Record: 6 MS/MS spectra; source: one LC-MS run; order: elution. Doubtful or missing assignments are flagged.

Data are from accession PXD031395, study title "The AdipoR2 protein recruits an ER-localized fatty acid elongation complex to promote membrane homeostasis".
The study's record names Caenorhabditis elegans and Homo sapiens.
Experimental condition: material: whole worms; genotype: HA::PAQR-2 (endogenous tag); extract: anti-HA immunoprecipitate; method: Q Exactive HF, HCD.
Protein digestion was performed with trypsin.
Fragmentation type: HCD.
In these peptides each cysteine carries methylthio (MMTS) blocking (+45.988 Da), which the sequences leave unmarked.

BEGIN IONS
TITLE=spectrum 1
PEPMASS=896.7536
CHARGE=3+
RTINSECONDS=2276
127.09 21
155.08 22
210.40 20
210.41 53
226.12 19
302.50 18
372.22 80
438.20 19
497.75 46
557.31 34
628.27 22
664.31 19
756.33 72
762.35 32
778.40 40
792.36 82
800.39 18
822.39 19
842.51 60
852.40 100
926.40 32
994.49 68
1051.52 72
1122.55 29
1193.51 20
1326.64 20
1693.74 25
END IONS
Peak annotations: b9++ = 497.75, b9+ = 994.49, b10+ = 1051.52, b11+ = 1122.55, y14+ = 1693.74
Best match: GTNRYLTSTGADGTICFWQWHVK via the M+1 peak
Confidence in the match: tentative
Alternative assignments: GPANTEMFSGPFDGITTNKADFDKK (doubtful)

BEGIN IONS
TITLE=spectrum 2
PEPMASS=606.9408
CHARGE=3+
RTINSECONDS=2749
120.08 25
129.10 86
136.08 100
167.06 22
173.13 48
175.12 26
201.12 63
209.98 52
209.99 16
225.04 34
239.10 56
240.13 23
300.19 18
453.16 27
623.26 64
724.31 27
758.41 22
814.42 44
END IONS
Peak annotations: imm Y = 136.08, y1+ = 175.12, b2-H2O+ = 240.13, y3+ = 453.16, y5+ = 623.26, y6+ = 724.31
Best match: EKIETDYGGTTGLCER via the M+1 peak
Confidence in the match: fairly confident
PTMs: only the fixed ones
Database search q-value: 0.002
Source protein: Calcium-transporting ATPase (mca-3, O76832)
Location: 24-39
Protein's organism: Caenorhabditis elegans
Residues the ladder does not order: E1-T10, G12-L13, C14-E15

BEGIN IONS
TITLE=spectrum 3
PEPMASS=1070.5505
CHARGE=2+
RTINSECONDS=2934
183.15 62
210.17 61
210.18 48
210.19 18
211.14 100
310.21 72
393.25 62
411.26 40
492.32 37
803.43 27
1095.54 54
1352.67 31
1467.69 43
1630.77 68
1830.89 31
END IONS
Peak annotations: a2+ = 183.15, b2+ = 211.14, b3+ = 310.21, b4-H2O+ = 393.25, b4+ = 411.26, b5-H2O+ = 492.32, y7+ = 803.43, y9+ = 1095.54, y11+ = 1352.67, y12+ = 1467.69, y13+ = 1630.77, y15+ = 1830.89
Best match: PLVTVYDEKYEATQSQIR
Confidence in the match: fairly confident
PTMs: none
Error: +0.8 ppm
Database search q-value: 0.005
Source protein: Large ribosomal subunit protein uL4 (rpl-4, O02056)
Location: 5-22
Protein's organism: Caenorhabditis elegans
Residues the ladder does not order: P1-L2, E8-K9, Y10-E11, A12-R18

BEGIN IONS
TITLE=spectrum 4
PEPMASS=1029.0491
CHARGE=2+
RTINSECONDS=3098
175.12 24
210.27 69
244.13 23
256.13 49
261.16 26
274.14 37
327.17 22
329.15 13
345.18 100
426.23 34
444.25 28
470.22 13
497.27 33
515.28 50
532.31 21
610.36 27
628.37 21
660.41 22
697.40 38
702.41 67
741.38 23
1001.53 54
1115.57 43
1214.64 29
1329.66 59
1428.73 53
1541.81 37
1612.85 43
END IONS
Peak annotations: y2-NH3+ = 244.13, b3-H2O+ = 256.13, y2+ = 261.16, b3+ = 274.14, b4-H2O+ = 327.17, int. DVN = 329.15, b4+ = 345.18, b5-H2O+ = 426.23, b5+ = 444.25, int. PEDK = 470.22, b6-H2O+ = 497.27, b6+ = 515.28, y5+ = 532.31, b7-H2O+ = 610.36, b7+ = 628.37, y6+ = 660.41, y9+ = 1001.53, y10+ = 1115.57, y11+ = 1214.64, y12+ = 1329.66, y13+ = 1428.73, y14+ = 1541.81, y15+ = 1612.85
Best match: TTAAVALVDVNPEDKSALNK via the M+1 peak
Confidence in the match: confident
PTMs: none
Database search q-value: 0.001
Source protein: Large ribosomal subunit protein eL8 (rpl-7A, Q966C6)
Location: 199-218
Protein's organism: Caenorhabditis elegans
Residues the ladder does not order: T1-A3, P12-D14, S16-L18, N19-K20

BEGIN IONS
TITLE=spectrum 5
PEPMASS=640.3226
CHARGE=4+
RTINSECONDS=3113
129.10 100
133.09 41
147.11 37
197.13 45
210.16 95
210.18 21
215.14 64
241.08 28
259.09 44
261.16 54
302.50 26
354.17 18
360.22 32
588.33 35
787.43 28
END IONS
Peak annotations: y1-H2O+ = 129.10, y1+ = 147.11, a2+ = 215.14, int. EE-H2O = 241.08, int. EE = 259.09, y2+ = 261.16, b3-H2O+ = 354.17, y3+ = 360.22, y5+ = 588.33, y7+ = 787.43
Best match: ELEELGEKLDEQGGATAAQVEVNK via the M+1 peak
Confidence in the match: tentative

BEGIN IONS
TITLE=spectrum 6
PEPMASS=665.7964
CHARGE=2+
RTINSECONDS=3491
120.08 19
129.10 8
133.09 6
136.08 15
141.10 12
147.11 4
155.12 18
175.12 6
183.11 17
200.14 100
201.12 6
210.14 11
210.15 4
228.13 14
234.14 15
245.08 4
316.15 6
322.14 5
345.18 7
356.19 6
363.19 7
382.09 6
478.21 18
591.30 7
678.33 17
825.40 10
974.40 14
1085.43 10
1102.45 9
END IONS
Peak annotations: imm F = 120.08, y1-H2O+ = 129.10, y1+ = 147.11, int. SI-H2O = 183.11, a2+ = 200.14, int. SI = 201.12, b2+ = 228.13, y2+ = 234.14, int. DE = 245.08, int. SID = 316.15, y3-H2O+ = 345.18, b3+ = 356.19, y3+ = 363.19, y4+ = 478.21, y5+ = 591.30, y6+ = 678.33, y7+ = 825.40, y8+ = 974.40, y9-NH3+ = 1085.43, y9+ = 1102.45
Best match: NIQCFSIDESK via the M+1 peak
Confidence in the match: confident
PTMs: only the fixed ones
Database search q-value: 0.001
Source protein: Immunoglobulin domain and leucine-rich repeat-containing protein 2 (iglr-2, P34595)
Location: 54-64
Protein's organism: Caenorhabditis elegans
Residues the ladder does not order: N1-I2